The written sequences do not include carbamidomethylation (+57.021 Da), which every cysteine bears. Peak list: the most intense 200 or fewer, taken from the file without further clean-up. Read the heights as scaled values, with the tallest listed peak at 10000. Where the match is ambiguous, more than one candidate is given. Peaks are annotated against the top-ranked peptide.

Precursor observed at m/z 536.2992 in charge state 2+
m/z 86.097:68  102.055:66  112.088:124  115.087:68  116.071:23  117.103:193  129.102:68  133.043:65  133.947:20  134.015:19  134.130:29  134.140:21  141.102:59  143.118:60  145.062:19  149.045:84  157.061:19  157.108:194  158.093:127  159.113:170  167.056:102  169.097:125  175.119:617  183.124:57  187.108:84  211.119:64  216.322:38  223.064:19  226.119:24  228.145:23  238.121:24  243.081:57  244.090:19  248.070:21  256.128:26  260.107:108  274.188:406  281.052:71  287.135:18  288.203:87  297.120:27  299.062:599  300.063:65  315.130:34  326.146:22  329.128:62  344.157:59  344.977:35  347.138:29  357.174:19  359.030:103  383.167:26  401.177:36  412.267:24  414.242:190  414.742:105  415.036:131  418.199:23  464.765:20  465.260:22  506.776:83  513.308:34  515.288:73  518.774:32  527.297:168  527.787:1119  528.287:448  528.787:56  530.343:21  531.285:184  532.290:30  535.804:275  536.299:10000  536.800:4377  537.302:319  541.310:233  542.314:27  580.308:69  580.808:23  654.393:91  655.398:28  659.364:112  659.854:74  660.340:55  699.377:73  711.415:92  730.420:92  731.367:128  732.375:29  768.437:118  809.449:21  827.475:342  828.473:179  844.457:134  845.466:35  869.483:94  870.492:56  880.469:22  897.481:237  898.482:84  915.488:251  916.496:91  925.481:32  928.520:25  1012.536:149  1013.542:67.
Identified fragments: 175.119 y1 +R; 531.285 y5; 731.367 y7 +AE; 844.457 y8 +I; 915.488 y9 +A; 228.145 b2 +RA; 412.267 b4 +IA; 541.310 b5 +E; 654.393 b6 +L; 711.415 b7 +G; 768.437 b8 +G; 897.481 b9 +E; 157.108 y1-H2O; 158.093 y1-NH3; 287.135 y2-NH3; 344.157 y3-NH3; 401.177 y4-NH3; 211.119 b2-NH3; 869.483 a9; 527.297 precursor-H2O++; 527.787 precursor-NH3++; 536.299 precursor++; 357.174 int ELGG; 86.097 Imm-L/I; 102.055 Imm-E; 112.088 Imm-R-NH3; 528.287 precursor-NH3++ M+1; 528.787 precursor-NH3++ M+2; 532.290 y5 M+1; 536.800 precursor++ M+1; 537.302 precursor++ M+2; 542.314 b5 M+1; 655.398 b6 M+1; 732.375 y7 M+1; 845.466 y8 M+1; 870.492 a9 M+1; 898.482 b9 M+1; 916.496 y9 M+1
Likeliest peptide: RAIAELGGER
Chance of being right: 99%
Modified residues: none
Chemical formula: C44H78N16O15
Theoretical neutral mass: 1070.5833 Da
Error: +0.6 ppm
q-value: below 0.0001
Protein: Transketolase (TK) (tktB, Q0RP63)
Residues: 231-240
Precursor neutral mass: 1070.584 Da
Stretches of unproven order: none
Another precursor seems to contribute: VCSVSGSTPAENIRK [z=3] - 260.107 b2; 347.138 b3; 530.343 y4; 730.420 y6; 827.475 y7; 928.520 y8

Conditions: Species of origin: Frankia alni ACN14a. The sample was digested using trypsin. Spectra were acquired on Q Exactive.